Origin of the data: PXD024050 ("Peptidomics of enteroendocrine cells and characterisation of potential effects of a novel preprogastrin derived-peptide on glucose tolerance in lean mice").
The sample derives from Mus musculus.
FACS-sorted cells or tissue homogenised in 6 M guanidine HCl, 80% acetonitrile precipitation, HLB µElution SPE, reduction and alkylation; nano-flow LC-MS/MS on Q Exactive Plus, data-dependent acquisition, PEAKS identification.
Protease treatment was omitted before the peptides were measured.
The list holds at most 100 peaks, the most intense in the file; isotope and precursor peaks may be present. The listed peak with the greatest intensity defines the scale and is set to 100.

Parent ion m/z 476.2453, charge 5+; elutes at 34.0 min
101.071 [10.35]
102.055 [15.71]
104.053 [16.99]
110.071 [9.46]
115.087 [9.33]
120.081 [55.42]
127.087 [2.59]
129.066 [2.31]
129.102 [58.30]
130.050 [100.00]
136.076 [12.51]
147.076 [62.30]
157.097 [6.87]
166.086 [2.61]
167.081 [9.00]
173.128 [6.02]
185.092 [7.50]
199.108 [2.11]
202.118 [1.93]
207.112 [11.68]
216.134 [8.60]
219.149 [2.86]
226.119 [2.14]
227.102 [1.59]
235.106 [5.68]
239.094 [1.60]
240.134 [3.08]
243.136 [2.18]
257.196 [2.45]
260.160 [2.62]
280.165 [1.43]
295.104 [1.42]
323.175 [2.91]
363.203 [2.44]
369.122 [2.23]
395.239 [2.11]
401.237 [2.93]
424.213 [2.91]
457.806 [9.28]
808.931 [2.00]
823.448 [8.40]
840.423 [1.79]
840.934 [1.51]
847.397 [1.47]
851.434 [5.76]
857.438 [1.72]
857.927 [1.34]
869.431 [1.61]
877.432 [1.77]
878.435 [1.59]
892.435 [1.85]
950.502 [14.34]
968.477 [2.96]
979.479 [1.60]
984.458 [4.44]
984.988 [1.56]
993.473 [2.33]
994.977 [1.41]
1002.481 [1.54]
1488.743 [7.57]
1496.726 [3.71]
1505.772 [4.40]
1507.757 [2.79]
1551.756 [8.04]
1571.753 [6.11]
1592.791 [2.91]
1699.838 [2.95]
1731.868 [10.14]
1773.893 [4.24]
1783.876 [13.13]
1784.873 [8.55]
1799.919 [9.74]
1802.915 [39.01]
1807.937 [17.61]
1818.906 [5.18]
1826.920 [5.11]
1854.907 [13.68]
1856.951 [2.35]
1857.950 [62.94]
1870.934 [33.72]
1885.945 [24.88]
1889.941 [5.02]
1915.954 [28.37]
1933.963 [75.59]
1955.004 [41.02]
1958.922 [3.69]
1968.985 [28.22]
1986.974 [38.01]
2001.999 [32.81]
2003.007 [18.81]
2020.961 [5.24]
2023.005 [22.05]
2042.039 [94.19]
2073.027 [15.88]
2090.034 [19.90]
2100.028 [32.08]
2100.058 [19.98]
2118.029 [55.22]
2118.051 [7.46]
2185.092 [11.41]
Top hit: FSKKSC(+57.02)IVHRMNKDAMPSLQ [confident]
Modified residues: carbamidomethylation on C6
Calculated monoisotopic mass: 2376.1865 Da
Matched intensity: 39%
Bonds covered: 11 of 19
Protein match: Gastrokine-1 (Gkn1, Q9CR36)
Position in protein: 76-95
Neutral mass: 2376.190 Da
Residues the ladder does not order: F1-S2, K4-I7, H9-N12, P17-S18
Peaks accounted for: 130.050 [y1-NH3+] | 1933.963 [b16+] | 147.076 [y1+] | 120.081 [Imm-F] | 1802.915 [b15+] | 2100.028 [b18-H2O+] | 1915.954 [b16-H2O+] | 2090.034 [a18+] | 104.053 [Imm-M] | 950.502 [b8+] | 207.112 [a2+] | 101.071 [Imm-Q] | 1731.868 [b14+] | 110.071 [Imm-H] | 823.448 [a7+] | 1488.743 [b12+] | 2118.051 [b18+] | 851.434 [b7+] | 235.106 [b2+] | 260.160 [y2+] | 363.203 [b3+] | 129.066 [y1-H2O+] | 243.136 [y2-NH3+] | 808.931 [b13++] | 857.438 [b14-H2O++] | 857.927 [b14-NH3++]